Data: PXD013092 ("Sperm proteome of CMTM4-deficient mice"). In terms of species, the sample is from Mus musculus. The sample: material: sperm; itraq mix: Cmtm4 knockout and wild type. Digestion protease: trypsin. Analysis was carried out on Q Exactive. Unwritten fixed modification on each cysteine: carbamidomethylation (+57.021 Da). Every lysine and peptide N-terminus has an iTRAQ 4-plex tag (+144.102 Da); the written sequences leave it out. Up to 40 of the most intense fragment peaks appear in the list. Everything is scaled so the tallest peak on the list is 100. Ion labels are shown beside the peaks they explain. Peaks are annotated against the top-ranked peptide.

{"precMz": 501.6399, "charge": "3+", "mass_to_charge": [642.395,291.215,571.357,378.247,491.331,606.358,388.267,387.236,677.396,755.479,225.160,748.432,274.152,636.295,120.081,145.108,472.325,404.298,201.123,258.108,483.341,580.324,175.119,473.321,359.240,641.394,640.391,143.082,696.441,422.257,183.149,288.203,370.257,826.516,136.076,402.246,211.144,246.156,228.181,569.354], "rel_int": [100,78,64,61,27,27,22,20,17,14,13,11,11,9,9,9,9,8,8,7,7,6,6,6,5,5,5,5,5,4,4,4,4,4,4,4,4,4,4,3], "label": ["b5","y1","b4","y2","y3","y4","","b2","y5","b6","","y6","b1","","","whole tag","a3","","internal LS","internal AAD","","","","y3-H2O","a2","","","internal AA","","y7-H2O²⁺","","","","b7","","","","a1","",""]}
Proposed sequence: EILAAIAADLSK
Reliability: 99%
PTMs: only the fixed ones
Chemical formula: C62[13C]6H119N15[15N]2O20
Intensity explained: 79%
Bonds covered: 10 of 11
Order not fixed by the main ion series: L3-A4